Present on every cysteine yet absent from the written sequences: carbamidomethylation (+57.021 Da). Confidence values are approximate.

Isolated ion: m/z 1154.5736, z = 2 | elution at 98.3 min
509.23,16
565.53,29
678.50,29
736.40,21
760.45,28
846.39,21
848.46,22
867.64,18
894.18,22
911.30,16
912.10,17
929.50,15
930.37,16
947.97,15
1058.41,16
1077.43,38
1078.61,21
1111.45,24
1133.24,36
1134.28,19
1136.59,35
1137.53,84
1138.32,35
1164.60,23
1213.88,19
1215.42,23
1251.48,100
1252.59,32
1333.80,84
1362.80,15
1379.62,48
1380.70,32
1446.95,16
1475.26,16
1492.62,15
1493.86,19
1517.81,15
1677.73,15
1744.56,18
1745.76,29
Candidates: {"TSSVEQAILQSSPIMEAFGNAK": "strong"}
Molecular formula: C99H162N26O35S
Monoisotopic mass: 2307.1417 Da
Matched intensity: 34%
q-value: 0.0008
Protein: Unconventional myosin-X (Myo10, F8VQB6)
Taxon: Mus musculus
Matched peaks: 736.40 is y_7, 867.64 is y_8, 1077.43 is y_10, 1164.60 is y_11, 1251.48 is y_12, 1379.62 is y_13, 1492.62 is y_14, 929.50 is b_9, 911.30 is b_9-H2O, 1078.61 is y_10+i, 1252.59 is y_12+i, 1380.70 is y_13+i

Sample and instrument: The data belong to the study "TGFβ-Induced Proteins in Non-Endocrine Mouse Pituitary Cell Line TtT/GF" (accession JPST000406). Organism of origin: Mus musculus. Experimental condition: strain: TtT/GF; material: cultured cells; silac mix: vehicle (light) and TGFβ (heavy); fraction: fraction 4. The peptides come from proteins digested with trypsin. Instrument used: LTQ Orbitrap. Expect fragment mass errors of up to 0.5 m/z.